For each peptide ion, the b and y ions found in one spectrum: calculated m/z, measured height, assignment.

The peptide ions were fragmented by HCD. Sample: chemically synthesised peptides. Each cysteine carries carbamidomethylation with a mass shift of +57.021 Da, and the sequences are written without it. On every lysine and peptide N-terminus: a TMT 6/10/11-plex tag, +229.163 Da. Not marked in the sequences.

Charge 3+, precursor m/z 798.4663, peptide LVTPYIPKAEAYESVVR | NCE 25
175.119	30.0 = y1
274.187	1.0 = y2
343.254	41.0 = b1
442.323	29.0 = b2
460.288	29.0 = y4
543.370	34.0 = b3
589.330	2.0 = y5
685.944	16.0 = b8^2
721.463	11.0 = b9^2
739.414	100.0 = y11^2
752.394	4.0 = y6
785.984	22.0 = b10^2
803.486	20.0 = b5
821.503	10.0 = b11^2
823.431	15.0 = y7
877.488	2.0 = y13^2
903.034	6.0 = b12^2
916.570	36.0 = b6
926.014	42.0 = y14^2
952.473	6.0 = y8
967.556	30.0 = b13^2
976.538	32.0 = y15^2
1011.072	5.0 = b14^2
1023.511	7.0 = y9
1026.072	34.0 = y16^2
1060.606	9.0 = b15^2
1110.140	23.0 = b16^2
1477.821	12.0 = y11

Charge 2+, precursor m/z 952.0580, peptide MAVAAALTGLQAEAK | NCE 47
361.211	85.0 = b1
376.276	25.0 = y1
432.248	100.0 = b2
447.313	21.0 = y2
531.316	60.0 = b3
576.355	7.0 = y3
602.353	54.0 = b4
647.393	7.0 = y4
673.390	36.0 = b5
744.428	24.0 = b6
775.451	3.0 = y5
857.512	5.0 = b7
945.557	2.0 = y7
958.559	2.0 = b8
1015.581	1.0 = b9
1046.604	1.0 = y8

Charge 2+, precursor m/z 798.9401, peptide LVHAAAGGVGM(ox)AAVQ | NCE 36
147.076	23.0 = y1
246.145	13.0 = y2
343.254	9.0 = b1
425.261	14.0 = b7^2
442.323	15.0 = b2
453.772	79.0 = b8^2
503.306	28.0 = b9^2
531.817	100.0 = b10^2
579.382	18.0 = b3
605.334	58.0 = b11^2
640.853	19.0 = b12^2
650.419	16.0 = b4
676.371	4.0 = b13^2
721.456	19.0 = b5
792.493	15.0 = b6
849.514	7.0 = b7
906.536	15.0 = b8
1005.604	10.0 = b9
1062.626	7.0 = b10
1209.661	1.0 = b11
1280.698	1.0 = b12

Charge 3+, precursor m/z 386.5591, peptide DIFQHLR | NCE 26
175.119	27.0 = y1
213.135	24.0 = y3^2
277.164	2.0 = y4^2
288.203	33.0 = y2
345.197	52.0 = b1
350.698	4.0 = y5^2
407.240	4.0 = y6^2
425.262	70.0 = y3
435.737	1.0 = b5^2
458.281	100.0 = b2
553.320	32.0 = y4
605.350	41.0 = b3
700.389	5.0 = y5
733.408	16.0 = b4

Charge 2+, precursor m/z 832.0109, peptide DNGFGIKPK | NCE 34
345.197	33.0 = b1
376.276	24.0 = y1
459.240	15.0 = b2
472.339	12.0 = y4^2
473.328	100.0 = y2
500.850	7.0 = y5^2
516.262	13.0 = b3
595.850	27.0 = b7^2
602.895	8.0 = y7^2
659.916	74.0 = y8^2
663.330	23.0 = b4
720.351	20.0 = b5
830.586	32.0 = y3
833.435	27.0 = b6
943.670	7.0 = y4
1000.692	27.0 = y5
1147.760	8.0 = y6
1190.693	45.0 = b7
1204.782	10.0 = y7
1318.825	13.0 = y8

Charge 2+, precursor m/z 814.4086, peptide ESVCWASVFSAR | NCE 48
175.119	93.0 = y1
246.156	16.0 = y2
333.188	8.0 = y3
359.213	98.0 = b1
446.245	100.0 = b2
480.257	8.0 = y4
545.313	62.0 = b3
579.325	5.0 = y5
666.357	7.0 = y6
705.344	93.0 = b4
737.394	9.0 = y7
891.423	15.0 = b5
923.473	5.0 = y8
962.460	9.0 = b6
1049.492	4.0 = b7

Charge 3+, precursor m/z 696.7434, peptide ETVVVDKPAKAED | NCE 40
359.213	78.0 = b1
430.240	3.0 = y6^2
460.260	63.0 = b2
559.329	70.0 = b3
608.869	100.0 = y7^2
615.379	25.0 = b7^2
658.397	66.0 = b4
663.905	3.0 = b8^2
666.382	7.0 = y8^2
691.382	17.0 = y4
699.424	8.0 = b9^2
715.916	8.0 = y9^2
757.466	22.0 = b5
762.419	10.0 = y5
765.451	10.0 = y10^2
814.985	5.0 = y11^2
859.472	60.0 = y6
865.509	9.0 = y12^2
872.493	64.0 = b6
1216.730	5.0 = y7
1229.751	1.0 = b7
1331.757	5.0 = y8
1430.826	3.0 = y9
1529.894	1.0 = y10

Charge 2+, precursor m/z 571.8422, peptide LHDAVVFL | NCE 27
132.102	1.0 = y1
279.170	40.0 = y2
333.692	32.0 = b4^2
378.239	4.0 = y3
383.226	100.0 = b5^2
432.761	77.0 = b6^2
480.313	1.0 = b2
506.295	12.0 = b7^2
595.340	2.0 = b3
666.377	6.0 = b4
765.446	22.0 = b5
864.514	27.0 = b6
1011.582	1.0 = b7